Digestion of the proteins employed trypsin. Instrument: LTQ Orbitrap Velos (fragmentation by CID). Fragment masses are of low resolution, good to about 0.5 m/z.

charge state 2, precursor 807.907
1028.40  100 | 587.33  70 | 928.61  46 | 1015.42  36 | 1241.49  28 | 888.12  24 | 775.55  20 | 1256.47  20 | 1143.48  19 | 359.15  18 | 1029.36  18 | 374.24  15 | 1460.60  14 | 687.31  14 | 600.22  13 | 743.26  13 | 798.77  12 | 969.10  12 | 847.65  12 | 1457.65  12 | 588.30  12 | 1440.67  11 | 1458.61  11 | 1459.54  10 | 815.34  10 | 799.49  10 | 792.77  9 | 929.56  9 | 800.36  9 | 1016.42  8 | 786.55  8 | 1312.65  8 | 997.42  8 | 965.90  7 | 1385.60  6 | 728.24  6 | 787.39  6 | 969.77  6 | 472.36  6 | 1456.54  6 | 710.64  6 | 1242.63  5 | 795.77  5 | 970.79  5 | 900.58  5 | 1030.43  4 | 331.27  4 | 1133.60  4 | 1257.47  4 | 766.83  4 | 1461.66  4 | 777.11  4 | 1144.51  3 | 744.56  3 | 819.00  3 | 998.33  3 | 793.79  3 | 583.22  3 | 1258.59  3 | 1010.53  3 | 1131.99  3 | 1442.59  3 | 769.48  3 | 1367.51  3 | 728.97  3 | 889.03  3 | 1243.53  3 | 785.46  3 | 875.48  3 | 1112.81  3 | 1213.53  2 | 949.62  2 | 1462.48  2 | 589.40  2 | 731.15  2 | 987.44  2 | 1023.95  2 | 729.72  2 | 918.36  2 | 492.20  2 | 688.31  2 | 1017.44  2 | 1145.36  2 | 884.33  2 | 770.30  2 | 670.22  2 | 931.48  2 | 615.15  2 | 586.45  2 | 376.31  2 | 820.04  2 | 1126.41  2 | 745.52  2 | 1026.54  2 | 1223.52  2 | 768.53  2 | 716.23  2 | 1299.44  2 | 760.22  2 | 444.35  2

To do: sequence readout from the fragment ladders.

Precursor: m/z 807.907; charge: 2+; neutral mass: 1613.799 Da.

The y-ion series, read from the C-terminus, with a start of 19.018 (water plus a proton):
y 374.24: +355.22 = a gap, left open
y 600.22: +225.98 = a mass that would fit E + P, or L/I + L/I
y 687.31: +87.09 = S
y 800.36: +113.05 = L/I
y 1028.40: +228.04 = C(+125.05)
y 1143.48: +115.08 = D
y 1256.47: +112.99 = L/I
Step from the last y ion to MH+: 358.34 = E with the terminal +229.16

b series from the N-terminal end, starting value H+ (1.007):
b1 359.15: +358.14 = E with the terminal +229.16
b2 472.36: +113.21 = L/I
b3 587.33: +114.97 = D
b4 815.34: +228.01 = C(+125.05)
b5 928.61: +113.27 = L/I
b6 1015.42: +86.81 = S
b8 1241.49: +226.07 = a mass that would fit E + P, or L/I + L/I
b9 1312.65: +71.16 = A
b10 1440.67: +128.02 = Q
How far from the last b ion to MH+ minus water? 156.13 = R

These steps get as far as [TMT6plex]-ELDC[Nethylmaleimide]LS(226.07 Da)AQR, leaving the gaps open. I and L are not distinguished.

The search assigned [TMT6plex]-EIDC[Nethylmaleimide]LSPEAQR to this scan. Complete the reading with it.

226.07: PE, 226.095 by calculation
Whole peptide: calculated 1613.792 Da, measured 1613.799.

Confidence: 99%
Peak labels:
mz,ion
331.27,a(1)
359.15,b(1)
374.24,y(3)
472.36,b(2)
583.22,y(5)-NH3
587.33,b(3)
588.30,b(3) iso1
600.22,y(5)
687.31,y(6)
688.31,y(6) iso1
798.77,precursor-H2O++
800.36,y(7)
815.34,b(4)
928.61,b(5)
929.56,b(5) iso1
987.44,a(6)
997.42,b(6)-H2O
998.33,b(6)-H2O iso1
1015.42,b(6)
1016.42,b(6) iso1
1028.40,y(8)
1029.36,y(8) iso1
1143.48,y(9)
1144.51,y(9) iso1
1213.53,a(8)
1223.52,b(8)-H2O
1241.49,b(8)
1242.63,b(8) iso1
1256.47,y(10)
1257.47,y(10) iso1
1312.65,b(9)
1440.67,b(10)